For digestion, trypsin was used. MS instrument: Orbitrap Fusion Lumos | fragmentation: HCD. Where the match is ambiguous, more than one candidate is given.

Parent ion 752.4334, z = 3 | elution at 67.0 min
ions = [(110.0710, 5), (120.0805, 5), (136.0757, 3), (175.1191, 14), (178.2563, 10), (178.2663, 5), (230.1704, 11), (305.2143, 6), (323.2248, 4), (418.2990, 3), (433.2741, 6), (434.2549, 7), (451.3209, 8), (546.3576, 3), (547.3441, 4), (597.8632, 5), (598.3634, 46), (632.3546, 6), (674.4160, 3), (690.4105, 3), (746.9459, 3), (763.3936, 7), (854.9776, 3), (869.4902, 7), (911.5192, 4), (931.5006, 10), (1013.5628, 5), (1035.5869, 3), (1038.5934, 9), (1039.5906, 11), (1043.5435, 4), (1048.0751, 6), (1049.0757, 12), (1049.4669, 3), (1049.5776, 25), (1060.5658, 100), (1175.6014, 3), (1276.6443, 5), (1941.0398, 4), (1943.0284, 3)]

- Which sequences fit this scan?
  1) [TMTpro]-EIK[TMTpro]TDPSIMGGMIVR - 0.99

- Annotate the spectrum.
  y1 at 175.1191 | y6 at 632.3546 | y7 at 763.3936 | y10 at 1060.5658 | y11 at 1175.6014 | y12 at 1276.6443 | y13^2 at 854.9776 | y14^2 at 911.5192 | b1 at 434.2549 | b2 at 547.3441 | b5^2 at 598.3634 | b7^2 at 690.4105 | b8^2 at 746.9459 | b11^2 at 869.4902 | y10-17 at 1043.5435 | whole tag at 305.2143